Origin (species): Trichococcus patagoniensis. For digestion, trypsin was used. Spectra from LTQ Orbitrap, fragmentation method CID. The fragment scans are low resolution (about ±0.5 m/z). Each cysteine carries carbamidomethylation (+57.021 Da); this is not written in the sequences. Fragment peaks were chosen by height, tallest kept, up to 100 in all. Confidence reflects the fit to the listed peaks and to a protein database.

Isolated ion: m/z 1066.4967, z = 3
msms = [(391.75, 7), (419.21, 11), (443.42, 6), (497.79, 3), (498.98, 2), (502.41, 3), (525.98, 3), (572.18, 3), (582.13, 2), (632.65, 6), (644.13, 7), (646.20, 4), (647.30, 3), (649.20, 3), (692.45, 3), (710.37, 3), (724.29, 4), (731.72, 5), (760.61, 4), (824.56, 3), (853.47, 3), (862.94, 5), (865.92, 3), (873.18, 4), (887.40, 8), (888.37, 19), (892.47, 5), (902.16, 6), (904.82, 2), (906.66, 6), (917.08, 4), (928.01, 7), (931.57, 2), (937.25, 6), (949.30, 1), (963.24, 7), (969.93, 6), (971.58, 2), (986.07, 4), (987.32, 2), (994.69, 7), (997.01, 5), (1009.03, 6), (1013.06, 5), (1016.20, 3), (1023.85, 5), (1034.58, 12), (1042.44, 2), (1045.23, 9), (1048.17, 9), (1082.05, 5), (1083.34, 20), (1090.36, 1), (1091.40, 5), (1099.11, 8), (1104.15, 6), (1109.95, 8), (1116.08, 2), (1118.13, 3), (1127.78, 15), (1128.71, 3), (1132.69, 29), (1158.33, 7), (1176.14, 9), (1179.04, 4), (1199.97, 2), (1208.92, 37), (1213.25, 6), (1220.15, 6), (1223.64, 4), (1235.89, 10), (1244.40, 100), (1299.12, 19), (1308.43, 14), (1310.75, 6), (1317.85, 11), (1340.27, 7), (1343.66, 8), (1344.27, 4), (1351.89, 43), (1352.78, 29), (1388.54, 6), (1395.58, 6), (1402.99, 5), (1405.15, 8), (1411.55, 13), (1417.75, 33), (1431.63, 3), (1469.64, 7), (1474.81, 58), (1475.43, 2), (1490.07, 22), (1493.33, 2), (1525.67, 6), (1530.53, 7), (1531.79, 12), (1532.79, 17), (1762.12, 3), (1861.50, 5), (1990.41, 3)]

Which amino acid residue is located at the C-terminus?
Lysine [K].

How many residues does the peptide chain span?
The peptide is 28 residues long.

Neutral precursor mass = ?
3196.468 Da, from (m/z − 1.00728) × 3.

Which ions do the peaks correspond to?
mz,ion
892.47,y8
1417.75,y13
888.37,y16^2+ +QET
969.93,y17^2+ +Y
1034.58,y18^2+ +E
1127.78,y20^2+ +DA
1208.92,y21^2+ +Y
1244.40,y22^2+ +A
1308.43,y23^2+ +Q
1351.89,y24^2+ +S
1474.81,y26^2+ +DM
1525.67,y27^2+ +T
582.13,b5
710.37,b6 +Q
1118.13,b19^2+
1469.64,b26^2+
1235.89,y22-H2O^2+
1532.79,b13-H2O

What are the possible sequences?
FTDMSQAYDAEYQETVKQVASEMGLDLK
Match confidence: 99%

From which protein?
Purine nucleoside phosphorylase (C8U37_10758, A0A2T5ILJ2), residues 154 to 181.